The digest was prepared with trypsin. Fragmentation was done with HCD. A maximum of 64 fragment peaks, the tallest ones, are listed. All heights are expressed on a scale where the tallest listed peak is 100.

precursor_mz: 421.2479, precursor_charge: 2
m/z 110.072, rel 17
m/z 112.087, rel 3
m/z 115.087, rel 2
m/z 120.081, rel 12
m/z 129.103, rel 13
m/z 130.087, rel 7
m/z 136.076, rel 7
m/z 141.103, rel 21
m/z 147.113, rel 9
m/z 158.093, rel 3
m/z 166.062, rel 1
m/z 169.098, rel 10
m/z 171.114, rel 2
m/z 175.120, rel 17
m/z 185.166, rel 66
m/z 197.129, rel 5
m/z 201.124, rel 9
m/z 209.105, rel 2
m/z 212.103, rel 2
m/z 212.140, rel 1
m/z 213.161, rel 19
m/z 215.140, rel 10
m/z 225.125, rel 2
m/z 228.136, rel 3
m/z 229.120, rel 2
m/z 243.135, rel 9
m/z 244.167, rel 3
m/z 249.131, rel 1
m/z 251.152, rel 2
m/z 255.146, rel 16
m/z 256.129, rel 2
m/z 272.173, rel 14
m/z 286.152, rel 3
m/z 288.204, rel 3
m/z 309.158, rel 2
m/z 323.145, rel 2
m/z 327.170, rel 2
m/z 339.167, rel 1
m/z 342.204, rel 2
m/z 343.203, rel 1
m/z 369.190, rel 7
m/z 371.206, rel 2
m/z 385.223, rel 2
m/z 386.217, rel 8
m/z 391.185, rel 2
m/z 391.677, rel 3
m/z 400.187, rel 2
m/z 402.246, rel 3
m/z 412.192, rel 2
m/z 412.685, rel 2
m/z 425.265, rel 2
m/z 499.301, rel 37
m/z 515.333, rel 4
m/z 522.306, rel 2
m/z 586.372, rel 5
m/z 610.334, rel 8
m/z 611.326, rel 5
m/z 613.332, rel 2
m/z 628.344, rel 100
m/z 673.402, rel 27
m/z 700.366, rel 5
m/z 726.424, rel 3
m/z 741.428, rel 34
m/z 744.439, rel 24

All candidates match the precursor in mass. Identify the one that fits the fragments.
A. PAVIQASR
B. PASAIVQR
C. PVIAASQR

Choose B, PASAIVQR.

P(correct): 99%
What each peak is:
ion	m/z
imm(R-NH3)	112.087
a(2)	141.103
y(1)-NH3	158.093
b(2)	169.098
y(1)	175.120
a(3)	228.136
b(3)	256.129
y(2)-NH3	286.152
b(4)-H2O	309.158
b(4)	327.170
y(3)-NH3	385.223
y(3)	402.246
y(4)	515.333
y(5)	586.372
y(6)	673.402
y(7)-H2O	726.424
y(7)	744.439